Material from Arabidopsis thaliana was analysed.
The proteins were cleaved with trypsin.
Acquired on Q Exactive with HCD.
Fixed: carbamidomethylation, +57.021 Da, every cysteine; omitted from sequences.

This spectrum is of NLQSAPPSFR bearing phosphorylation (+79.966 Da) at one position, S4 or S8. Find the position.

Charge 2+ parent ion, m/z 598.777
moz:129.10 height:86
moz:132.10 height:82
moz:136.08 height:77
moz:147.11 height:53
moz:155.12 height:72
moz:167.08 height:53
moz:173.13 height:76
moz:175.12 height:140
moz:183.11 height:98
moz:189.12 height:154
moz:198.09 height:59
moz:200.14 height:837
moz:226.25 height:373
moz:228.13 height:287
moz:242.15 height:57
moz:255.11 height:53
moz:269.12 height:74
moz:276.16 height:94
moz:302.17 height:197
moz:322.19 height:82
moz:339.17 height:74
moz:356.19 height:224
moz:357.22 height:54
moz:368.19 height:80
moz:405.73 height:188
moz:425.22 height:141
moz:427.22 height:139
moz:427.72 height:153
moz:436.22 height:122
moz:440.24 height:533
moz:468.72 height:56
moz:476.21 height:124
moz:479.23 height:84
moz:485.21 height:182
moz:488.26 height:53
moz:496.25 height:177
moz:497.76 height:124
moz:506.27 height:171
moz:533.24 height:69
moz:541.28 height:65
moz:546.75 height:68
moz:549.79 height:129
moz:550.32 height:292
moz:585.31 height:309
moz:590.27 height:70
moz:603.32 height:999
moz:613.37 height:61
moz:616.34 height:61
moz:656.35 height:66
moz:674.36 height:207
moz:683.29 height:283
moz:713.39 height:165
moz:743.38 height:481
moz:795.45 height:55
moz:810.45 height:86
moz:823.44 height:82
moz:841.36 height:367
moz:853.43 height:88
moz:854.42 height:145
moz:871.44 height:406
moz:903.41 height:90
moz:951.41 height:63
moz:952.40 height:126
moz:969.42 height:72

The site turns out to be S4: NLQS(ph)APPSFR. Checked against y(5)(2+) at 302.17, y(5) at 603.32 and y(6) at 674.36: S4 fits, no fit for S8.

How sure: firm
What each peak is:
175.12 y(1)
322.19 y(2)
506.27 y(4)
603.32 y(5)
302.17 y(5)(2+)
674.36 y(6)
841.36 y(7)
969.42 y(8)
485.21 y(8)(2+)
228.13 b(2)
356.19 b(3)
488.26 y(4)-H2O
585.31 y(5)-H2O
656.35 y(6)-H2O
743.38 y(7)-H3PO4
871.44 y(8)-H3PO4
951.41 y(8)-H2O
952.40 y(8)-NH3
436.22 y(8)-H3PO4(2+)
476.21 y(8)-H2O(2+)
533.24 y(9)-NH3(2+)
339.17 b(3)-NH3
425.22 b(4)-H3PO4
496.25 b(5)-H3PO4
200.14 a(2)
549.79 precursor-H3PO4(2+)
242.15 int. LQ